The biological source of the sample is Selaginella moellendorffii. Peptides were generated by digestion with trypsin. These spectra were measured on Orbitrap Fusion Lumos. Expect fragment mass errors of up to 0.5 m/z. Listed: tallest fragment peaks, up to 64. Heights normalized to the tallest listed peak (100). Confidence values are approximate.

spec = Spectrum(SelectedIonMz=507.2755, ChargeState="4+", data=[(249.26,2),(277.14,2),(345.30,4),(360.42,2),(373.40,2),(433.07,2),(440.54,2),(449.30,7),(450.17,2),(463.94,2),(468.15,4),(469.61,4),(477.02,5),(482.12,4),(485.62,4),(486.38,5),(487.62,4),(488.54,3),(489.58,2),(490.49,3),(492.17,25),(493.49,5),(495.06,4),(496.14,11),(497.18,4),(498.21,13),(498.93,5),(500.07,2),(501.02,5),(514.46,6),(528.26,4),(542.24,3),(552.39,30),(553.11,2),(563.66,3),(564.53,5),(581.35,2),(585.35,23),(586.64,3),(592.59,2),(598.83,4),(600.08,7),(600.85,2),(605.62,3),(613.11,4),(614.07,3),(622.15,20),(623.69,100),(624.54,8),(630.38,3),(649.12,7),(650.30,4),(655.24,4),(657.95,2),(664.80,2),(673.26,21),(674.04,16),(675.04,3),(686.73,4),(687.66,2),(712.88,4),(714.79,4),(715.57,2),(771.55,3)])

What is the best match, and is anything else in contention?
GTDVLLMIEKPELFHQR, 95%

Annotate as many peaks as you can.
- 623.69: y15+++
- 552.39: y13+++
- 585.35: y14+++
- 486.38: b5

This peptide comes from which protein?
CBS domain-containing protein (SELMODRAFT_402169, D8QPT7), residues 316 to 332 (other genes whose proteins hold it: 1).

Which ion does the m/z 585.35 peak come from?
The signal at m/z 585.35 corresponds to y14+++, namely the last 14 residues (VLLMIEKPELFHQR), charge 3+.

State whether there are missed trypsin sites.
No site was missed.